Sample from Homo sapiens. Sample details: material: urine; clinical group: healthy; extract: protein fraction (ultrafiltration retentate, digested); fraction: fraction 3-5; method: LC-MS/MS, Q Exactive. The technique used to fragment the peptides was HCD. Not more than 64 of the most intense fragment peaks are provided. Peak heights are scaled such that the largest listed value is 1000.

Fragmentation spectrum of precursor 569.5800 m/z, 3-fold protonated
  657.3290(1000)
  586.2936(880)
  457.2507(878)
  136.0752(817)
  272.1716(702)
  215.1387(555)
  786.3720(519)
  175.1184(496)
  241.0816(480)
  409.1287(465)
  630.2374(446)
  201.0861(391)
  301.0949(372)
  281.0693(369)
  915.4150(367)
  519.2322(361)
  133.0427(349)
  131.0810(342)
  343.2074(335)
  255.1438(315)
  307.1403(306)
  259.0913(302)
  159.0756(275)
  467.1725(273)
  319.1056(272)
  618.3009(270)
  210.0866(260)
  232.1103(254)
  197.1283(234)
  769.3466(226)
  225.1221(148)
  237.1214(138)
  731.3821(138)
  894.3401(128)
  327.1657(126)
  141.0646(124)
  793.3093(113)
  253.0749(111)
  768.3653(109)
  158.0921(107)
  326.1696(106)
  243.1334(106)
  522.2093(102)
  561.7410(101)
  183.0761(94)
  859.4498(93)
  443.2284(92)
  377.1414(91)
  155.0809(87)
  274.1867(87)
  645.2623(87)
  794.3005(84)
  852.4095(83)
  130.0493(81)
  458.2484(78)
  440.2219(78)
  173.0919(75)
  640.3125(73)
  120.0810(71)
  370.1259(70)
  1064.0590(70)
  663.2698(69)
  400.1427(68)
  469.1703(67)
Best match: GTC(cam)VSSAEEEAENAPR
Confidence in the match: very high
Intensity explained: 56%; From protein: Ephrin type-A receptor 7 (EPHA7, Q15375); Location: 232-247; Organism: Homo sapiens; Order taken from the database: G1-T2, V4-A7
Peaks accounted for: 175.1184 y1, 272.1716 y2, 343.2074 y3, 457.2507 y4, 586.2936 y5, 657.3290 y6, 786.3720 y7, 915.4150 y8, 159.0756 b2, 319.1056 b3, 663.2698 b7, 158.0921 y1-NH3, 255.1438 y2-NH3, 440.2219 y4-NH3, 768.3653 y7-H2O, 769.3466 y7-NH3, 141.0646 b2-H2O, 301.0949 b3-H2O, 645.2623 b7-H2O, 131.0810 a2, 173.0919 internal AE-CO, 183.0761 internal AE-H2O, 201.0861 internal AE, 241.0816 internal EE-H2O, 259.0913 internal EE, 133.0427 C(cam) immonium